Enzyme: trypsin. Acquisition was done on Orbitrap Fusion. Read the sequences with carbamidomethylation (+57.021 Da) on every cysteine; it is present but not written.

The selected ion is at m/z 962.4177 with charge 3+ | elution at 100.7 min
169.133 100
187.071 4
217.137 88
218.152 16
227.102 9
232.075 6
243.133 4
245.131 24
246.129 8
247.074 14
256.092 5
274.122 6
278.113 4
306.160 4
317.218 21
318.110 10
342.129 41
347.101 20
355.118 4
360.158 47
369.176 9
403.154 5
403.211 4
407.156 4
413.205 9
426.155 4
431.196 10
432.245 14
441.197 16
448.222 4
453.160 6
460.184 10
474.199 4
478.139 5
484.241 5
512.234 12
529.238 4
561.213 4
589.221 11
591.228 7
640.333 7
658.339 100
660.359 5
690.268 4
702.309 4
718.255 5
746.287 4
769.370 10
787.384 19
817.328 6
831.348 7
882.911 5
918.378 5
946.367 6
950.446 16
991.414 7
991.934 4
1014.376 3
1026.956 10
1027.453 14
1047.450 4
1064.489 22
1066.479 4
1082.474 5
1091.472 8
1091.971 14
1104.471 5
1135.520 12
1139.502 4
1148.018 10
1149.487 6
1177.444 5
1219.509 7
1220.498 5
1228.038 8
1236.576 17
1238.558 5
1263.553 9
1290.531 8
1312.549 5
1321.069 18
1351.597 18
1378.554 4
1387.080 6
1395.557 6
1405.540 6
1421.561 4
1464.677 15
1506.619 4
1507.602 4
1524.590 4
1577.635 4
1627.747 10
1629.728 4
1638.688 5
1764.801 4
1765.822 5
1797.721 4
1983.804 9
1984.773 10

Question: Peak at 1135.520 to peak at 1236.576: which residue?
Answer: They sit 101.056 apart, and that matches threonine (T) (residue mass 101.048).

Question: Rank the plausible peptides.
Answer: LMDACLEAGCHYLDTANYEPEDVAK [firm]

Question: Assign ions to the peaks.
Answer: 658.339 -> y(6); 217.137 -> a(2); 360.158 -> b(3); 342.129 -> PED internal; 245.131 -> b(2); 1064.489 -> y(9); 317.218 -> y(3); 347.101 -> DAC internal; 787.384 -> y(7); 1351.597 -> y(12); 1321.069 -> y(23)^2; 1236.576 -> y(11); 950.446 -> y(8); 218.152 -> y(2); 441.197 -> PEDV internal; 1464.677 -> y(13); 432.245 -> y(4); 1027.453 -> y(18)^2 isotope; 247.074 -> MD internal; 1091.971 -> y(19)^2 isotope; 1135.520 -> y(10); 512.234 -> PEDVA internal; 318.110 -> MDA internal; 431.196 -> b(4); 769.370 -> y(7)-18; 460.184 -> DACL internal; 1026.956 -> y(18)^2; 1148.018 -> y(20)^2; 1627.747 -> y(14); 1263.553 -> y(22)^2; 227.102 -> EP internal; 246.129 -> CL-28 internal; 1091.472 -> y(19)^2; 1228.038 -> y(21)^2; 1219.509 -> y(21)-17^2; 591.228 -> b(5); 640.333 -> y(6)-18; 232.075 -> AC internal; 274.122 -> CL internal; 1312.549 -> y(23)-17^2; 1082.474 -> y(19)-18^2; 478.139 -> MDAC internal; 882.911 -> y(15)^2; 187.071 -> DA internal; 355.118 -> GCH internal; 426.155 -> AGCH internal; 278.113 -> NY internal; 243.133 -> LE internal; 1764.801 -> y(15); 1421.561 -> b(12); 529.238 -> HYLD internal; 1047.450 -> y(9)-17; 1139.502 -> y(20)-17^2; 407.156 -> NYE internal; 474.199 -> ACLE internal

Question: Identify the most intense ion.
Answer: m/z 658.339 = y(6); the last 6 residues (PEDVAK), charge 1+.

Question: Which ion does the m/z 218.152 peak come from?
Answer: m/z 218.152 is y(2): the last 2 residues (AK), charge 1+.

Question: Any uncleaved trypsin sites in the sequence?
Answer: None.

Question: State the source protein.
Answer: Saccharopine dehydrogenase (SPO0601, Q5LVU4, Ruegeria pomeroyi), residues 92 to 116.